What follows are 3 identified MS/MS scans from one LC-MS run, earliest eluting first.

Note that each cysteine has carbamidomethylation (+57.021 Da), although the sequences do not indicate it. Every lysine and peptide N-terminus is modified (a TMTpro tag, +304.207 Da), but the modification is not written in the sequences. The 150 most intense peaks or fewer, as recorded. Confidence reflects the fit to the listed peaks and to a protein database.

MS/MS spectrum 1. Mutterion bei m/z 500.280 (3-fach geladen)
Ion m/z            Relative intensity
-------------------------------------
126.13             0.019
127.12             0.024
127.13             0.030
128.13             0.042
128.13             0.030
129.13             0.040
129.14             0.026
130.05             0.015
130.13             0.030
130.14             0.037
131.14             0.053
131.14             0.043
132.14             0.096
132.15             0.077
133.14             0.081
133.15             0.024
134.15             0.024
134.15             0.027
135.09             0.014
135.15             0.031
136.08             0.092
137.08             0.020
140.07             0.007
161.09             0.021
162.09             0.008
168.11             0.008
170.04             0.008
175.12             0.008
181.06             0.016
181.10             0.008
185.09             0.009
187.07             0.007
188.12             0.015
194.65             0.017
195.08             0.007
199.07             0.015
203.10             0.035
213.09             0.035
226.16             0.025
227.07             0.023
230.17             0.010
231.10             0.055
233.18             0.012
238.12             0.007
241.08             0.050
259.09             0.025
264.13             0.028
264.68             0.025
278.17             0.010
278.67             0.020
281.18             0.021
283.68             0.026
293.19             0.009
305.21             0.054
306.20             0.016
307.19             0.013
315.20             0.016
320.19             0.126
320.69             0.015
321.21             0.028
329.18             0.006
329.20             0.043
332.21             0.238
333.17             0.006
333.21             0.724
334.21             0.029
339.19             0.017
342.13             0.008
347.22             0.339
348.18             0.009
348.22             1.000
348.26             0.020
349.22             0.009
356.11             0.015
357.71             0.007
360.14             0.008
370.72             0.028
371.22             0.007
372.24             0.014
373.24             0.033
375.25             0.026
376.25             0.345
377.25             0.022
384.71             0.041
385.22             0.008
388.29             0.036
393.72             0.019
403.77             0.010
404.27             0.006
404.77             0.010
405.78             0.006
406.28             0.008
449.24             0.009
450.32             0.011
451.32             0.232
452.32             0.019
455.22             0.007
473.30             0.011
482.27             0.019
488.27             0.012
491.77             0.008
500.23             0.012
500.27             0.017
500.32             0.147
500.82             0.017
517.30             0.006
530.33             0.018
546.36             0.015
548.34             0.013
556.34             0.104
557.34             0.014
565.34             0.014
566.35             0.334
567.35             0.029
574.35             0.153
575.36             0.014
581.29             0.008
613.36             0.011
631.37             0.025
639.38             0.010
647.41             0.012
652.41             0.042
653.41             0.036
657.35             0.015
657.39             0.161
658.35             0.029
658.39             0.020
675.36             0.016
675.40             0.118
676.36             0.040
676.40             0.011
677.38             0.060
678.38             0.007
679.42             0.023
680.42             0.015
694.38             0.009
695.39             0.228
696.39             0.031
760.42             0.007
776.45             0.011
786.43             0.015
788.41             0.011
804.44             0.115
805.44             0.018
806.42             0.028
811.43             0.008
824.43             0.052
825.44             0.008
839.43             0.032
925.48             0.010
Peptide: APTTEEDK
Conf.: 0.99
Elemental formula: C52[13C]14H109N11[15N]4O23
Matched peaks: reporter ion = 126.13; reporter ion = 127.12; reporter ion = 127.13; reporter ion = 128.13; reporter ion = 128.13; reporter ion = 129.13; reporter ion = 129.14; reporter ion = 130.13; reporter ion = 130.14; reporter ion = 131.14; reporter ion = 131.14; reporter ion = 132.14; reporter ion = 132.15; reporter ion = 133.14; reporter ion = 133.15; reporter ion = 134.15; reporter ion = 134.15; reporter ion = 135.15; y1²⁺ = 226.16; y2²⁺ = 283.68; cleaved tag = 305.21; y3-H2O²⁺ = 339.19; int(TEE-H2O) = 342.13; a1 = 348.26; int(TEE) = 360.14; b1 = 376.25; b1 M+1 = 377.25; y1 = 451.32; y1 M+1 = 452.32; b2 = 473.30; a3 = 546.36; y2-H2O = 548.34; b3-H2O = 556.34; b3-H2O M+1 = 557.34; y2 = 566.35; y2 M+1 = 567.35; b3 = 574.35; b3 M+1 = 575.36; a4 = 647.41; b4-H2O = 657.39; b4-H2O M+1 = 658.39; b4 = 675.40; b4 M+1 = 676.40; y3-H2O = 677.38; y3-H2O M+1 = 678.38; y3 = 695.39; y3 M+1 = 696.39; a5 = 776.45; b5-H2O = 786.43; b5 = 804.44; b5 M+1 = 805.44; y4-H2O = 806.42; y4 = 824.43; y4 M+1 = 825.44; y5 = 925.48

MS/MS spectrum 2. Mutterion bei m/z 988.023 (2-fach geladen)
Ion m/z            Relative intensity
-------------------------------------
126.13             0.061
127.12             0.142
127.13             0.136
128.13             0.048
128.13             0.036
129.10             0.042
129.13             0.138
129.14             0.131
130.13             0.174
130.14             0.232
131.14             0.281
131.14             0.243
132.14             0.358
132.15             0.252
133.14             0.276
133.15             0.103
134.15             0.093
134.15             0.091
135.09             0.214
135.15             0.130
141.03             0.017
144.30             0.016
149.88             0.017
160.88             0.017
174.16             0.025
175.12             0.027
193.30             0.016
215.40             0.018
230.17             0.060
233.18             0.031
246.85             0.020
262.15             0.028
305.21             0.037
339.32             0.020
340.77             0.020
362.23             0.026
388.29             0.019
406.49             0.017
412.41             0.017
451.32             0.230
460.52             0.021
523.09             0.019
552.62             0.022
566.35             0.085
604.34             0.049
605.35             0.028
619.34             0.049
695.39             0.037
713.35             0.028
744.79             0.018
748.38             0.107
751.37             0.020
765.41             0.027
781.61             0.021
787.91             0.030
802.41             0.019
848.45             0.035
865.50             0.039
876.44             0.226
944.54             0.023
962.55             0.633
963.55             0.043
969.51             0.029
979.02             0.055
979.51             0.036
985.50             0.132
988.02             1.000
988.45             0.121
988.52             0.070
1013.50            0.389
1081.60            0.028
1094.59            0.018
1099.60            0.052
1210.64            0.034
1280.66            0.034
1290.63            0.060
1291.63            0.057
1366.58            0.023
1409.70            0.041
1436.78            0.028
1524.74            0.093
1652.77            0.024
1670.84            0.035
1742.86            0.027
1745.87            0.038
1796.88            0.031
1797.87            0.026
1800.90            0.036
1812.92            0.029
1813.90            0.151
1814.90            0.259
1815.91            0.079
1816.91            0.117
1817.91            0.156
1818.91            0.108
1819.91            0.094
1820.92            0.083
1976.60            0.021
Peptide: GQEEQHPGLEDK
Conf.: 0.99
Elemental formula: C72[13C]14H137N19[15N]4O29
Matched peaks: reporter ion = 126.13; reporter ion = 127.12; reporter ion = 127.13; reporter ion = 128.13; reporter ion = 128.13; reporter ion = 129.13; reporter ion = 129.14; reporter ion = 130.13; reporter ion = 130.14; reporter ion = 131.14; reporter ion = 131.14; reporter ion = 132.14; reporter ion = 132.15; reporter ion = 133.14; reporter ion = 133.15; reporter ion = 134.15; reporter ion = 134.15; reporter ion = 135.15; cleaved tag = 305.21; b1 = 362.23; y1 = 451.32; y2 = 566.35; b3 = 619.34; y3 = 695.39; b4 = 748.38; a5 = 848.45; y5 = 865.50; b5 = 876.44; y6-H2O = 944.54; y6 = 962.55; y6 M+1 = 963.55; parent-H2O²⁺ = 979.02; parent-NH3²⁺ = 979.51; a6 = 985.50; parent²⁺ = 988.02; parent²⁺ M+1 = 988.52; b6 = 1013.50; y7-H2O = 1081.60; y7 = 1099.60; y8-NH3 = 1210.64; b9 = 1280.66; b10 = 1409.70; b11 = 1524.74

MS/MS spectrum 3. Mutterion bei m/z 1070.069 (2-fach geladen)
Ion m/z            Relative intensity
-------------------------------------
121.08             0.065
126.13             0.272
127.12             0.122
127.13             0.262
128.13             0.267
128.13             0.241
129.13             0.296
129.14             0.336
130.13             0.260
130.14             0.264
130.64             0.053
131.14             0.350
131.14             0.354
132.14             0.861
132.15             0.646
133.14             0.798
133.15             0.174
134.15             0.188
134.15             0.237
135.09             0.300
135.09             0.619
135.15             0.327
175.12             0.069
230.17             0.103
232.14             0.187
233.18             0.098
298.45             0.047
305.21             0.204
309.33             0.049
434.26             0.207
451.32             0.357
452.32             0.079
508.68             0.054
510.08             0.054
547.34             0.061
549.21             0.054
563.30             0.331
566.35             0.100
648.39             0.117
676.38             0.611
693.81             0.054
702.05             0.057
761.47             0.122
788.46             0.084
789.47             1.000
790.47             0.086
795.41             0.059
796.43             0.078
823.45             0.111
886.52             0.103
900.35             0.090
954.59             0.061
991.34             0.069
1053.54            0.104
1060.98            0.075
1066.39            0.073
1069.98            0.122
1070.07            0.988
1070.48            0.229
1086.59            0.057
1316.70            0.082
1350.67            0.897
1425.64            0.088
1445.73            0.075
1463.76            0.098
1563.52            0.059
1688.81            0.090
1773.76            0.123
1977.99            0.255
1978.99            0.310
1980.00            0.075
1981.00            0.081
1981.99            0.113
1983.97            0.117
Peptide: EELLPAEETEQDK
Conf.: 0.99
Elemental formula: C80[13C]14H153N17[15N]4O34
Matched peaks: reporter ion = 126.13; reporter ion = 127.12; reporter ion = 127.13; reporter ion = 128.13; reporter ion = 128.13; reporter ion = 129.13; reporter ion = 129.14; reporter ion = 130.13; reporter ion = 130.14; reporter ion = 131.14; reporter ion = 131.14; reporter ion = 132.14; reporter ion = 132.15; reporter ion = 133.14; reporter ion = 133.15; reporter ion = 134.15; reporter ion = 134.15; reporter ion = 135.15; cleaved tag = 305.21; b1 = 434.26; y1 = 451.32; y1 M+1 = 452.32; b2 = 563.30; y2 = 566.35; a3 = 648.39; b3 = 676.38; a4 = 761.47; b4 = 789.47; b4 M+1 = 790.47; y4 = 823.45; b5 = 886.52; y6 = 1053.54; parent²⁺ = 1070.07; b7 = 1086.59; b9 = 1316.70; y9 = 1350.67; b10 = 1445.73; y10 = 1463.76; b12 = 1688.81

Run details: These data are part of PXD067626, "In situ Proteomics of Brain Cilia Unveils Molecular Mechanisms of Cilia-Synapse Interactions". The origin of the sample is Mus musculus. Sample conditions: extract: streptavidin-enriched biotinylated proteins; fraction: fraction 1. Peptides were generated by digestion with trypsin. These are HCD spectra.